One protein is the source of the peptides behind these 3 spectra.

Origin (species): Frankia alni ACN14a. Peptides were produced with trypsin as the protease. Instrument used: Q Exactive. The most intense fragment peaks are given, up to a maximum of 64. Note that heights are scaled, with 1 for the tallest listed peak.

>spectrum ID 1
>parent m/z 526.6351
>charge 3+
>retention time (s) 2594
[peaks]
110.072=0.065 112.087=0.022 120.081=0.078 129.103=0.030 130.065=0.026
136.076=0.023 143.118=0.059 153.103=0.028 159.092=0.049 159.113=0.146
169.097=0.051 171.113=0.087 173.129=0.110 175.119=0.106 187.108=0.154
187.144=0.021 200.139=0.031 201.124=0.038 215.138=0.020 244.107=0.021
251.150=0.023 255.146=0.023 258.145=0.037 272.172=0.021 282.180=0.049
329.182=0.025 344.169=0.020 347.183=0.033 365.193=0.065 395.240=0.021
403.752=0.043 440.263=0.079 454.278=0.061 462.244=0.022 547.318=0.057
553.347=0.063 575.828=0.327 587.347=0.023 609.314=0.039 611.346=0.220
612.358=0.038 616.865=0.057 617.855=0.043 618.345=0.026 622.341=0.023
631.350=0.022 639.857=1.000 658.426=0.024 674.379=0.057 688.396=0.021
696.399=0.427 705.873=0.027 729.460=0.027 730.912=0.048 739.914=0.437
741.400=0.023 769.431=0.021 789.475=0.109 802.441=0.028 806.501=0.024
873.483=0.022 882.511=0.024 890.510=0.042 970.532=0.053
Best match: VSLGAGWTPLRPAPR, firm, 99%
Assigned peaks:
imm(R-NH3): 112.087
internal LG-CO: 143.118
imm(W): 159.092
a2: 159.113
b2-H2O: 169.097
internal LG: 171.113
internal SL-CO: 173.129
y1: 175.119
b2: 187.108
internal SL: 201.124
internal GW: 244.107
y2-NH3: 255.146
internal SLG: 258.145
y2: 272.172
b3-H2O: 282.180
internal SLGA: 329.182
y7-NH3^2: 395.240
y7^2: 403.752
y4: 440.263
y8^2: 454.278
y9^2: 547.318
y10^2: 575.828
y11^2: 611.346
b12^2: 618.345
y12-NH3^2: 631.350
y12^2: 639.857
y13^2: 696.399
y14-H2O^2: 730.912
y14^2: 739.914
y7-NH3: 789.475
y7: 806.501

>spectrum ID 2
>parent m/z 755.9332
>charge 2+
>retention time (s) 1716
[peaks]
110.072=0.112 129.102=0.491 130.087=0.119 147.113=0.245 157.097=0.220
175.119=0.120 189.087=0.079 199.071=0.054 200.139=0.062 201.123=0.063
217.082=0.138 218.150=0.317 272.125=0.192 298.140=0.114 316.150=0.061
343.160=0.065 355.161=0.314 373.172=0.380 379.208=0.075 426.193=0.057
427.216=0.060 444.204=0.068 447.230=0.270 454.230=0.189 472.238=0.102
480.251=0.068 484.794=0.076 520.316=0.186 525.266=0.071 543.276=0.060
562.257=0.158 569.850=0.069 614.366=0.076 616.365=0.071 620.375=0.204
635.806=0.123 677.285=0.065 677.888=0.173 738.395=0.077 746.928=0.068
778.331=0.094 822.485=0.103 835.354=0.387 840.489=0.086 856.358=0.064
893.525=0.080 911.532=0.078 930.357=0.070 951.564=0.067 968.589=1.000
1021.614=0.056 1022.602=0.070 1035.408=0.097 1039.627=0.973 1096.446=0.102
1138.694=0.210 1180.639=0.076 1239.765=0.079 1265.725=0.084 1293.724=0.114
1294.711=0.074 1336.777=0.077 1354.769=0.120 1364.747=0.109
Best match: GVDTVAPVRPSTIAK, firm, 99%
Assigned peaks:
a2: 129.102
y1-NH3: 130.087
y1: 147.113
b2: 157.097
internal ST: 189.087
internal DT-H2O: 199.071
y2-H2O: 200.139
y2-NH3: 201.123
internal DT: 217.082
y2: 218.150
b3: 272.125
internal VDT-H2O: 298.140
internal VDT: 316.150
b4-H2O: 355.161
b4: 373.172
b5-H2O: 454.230
b5: 472.238
y9^2: 484.794
y10^2: 520.316
b6-H2O: 525.266
b6: 543.276
y11^2: 569.850
y6: 616.365
y12^2: 620.375
y13^2: 677.888
parent-H2O^2: 746.928
y9-NH3: 951.564
y9: 968.589
y10-H2O: 1021.614
y10-NH3: 1022.602
y10: 1039.627
y11: 1138.694
b12: 1180.639
a13: 1265.725
b13: 1293.724
y13: 1354.769
b14: 1364.747

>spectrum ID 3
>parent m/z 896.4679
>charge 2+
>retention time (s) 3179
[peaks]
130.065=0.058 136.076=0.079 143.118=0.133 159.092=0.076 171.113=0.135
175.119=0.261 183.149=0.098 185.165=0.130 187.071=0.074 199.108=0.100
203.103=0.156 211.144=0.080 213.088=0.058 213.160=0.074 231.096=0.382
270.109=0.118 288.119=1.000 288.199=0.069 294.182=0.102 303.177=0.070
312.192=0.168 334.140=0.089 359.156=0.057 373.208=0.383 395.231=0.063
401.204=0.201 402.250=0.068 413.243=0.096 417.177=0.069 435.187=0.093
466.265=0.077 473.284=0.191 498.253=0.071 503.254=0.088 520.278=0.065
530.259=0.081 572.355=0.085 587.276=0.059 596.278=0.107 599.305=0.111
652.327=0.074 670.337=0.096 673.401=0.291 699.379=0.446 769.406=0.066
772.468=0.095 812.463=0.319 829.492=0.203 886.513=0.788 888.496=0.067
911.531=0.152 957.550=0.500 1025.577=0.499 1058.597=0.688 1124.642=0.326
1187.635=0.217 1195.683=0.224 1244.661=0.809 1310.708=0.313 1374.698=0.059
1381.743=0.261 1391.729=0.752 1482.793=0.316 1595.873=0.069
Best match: TEGIFGETAGGVTVANLR, firm, 99%
Assigned peaks:
internal GI-CO: 143.118
internal GI: 171.113
y1: 175.119
internal EG: 187.071
a2: 203.103
b2-H2O: 213.088
b2: 231.096
b3-H2O: 270.109
b3: 288.119
internal FGE: 334.140
internal GETA: 359.156
a4: 373.208
b4: 401.204
y3: 402.250
internal FGET: 435.187
y4: 473.284
b5-H2O: 530.259
y5: 572.355
y6: 673.401
y7: 772.468
y8-NH3: 812.463
y8: 829.492
y9: 886.513
y10: 957.550
y11: 1058.597
y12: 1187.635
y13: 1244.661
y14-NH3: 1374.698
y14: 1391.729

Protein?
Threonine synthase (thrC-like, Q0RB65).

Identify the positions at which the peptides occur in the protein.
VSLGAGWTPLRPAPR (92-106), GVDTVAPVRPSTIAK (303-317), TEGIFGETAGGVTVANLR (359-376).

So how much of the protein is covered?
The protein has 430 residues and they cover 48 of them (11%).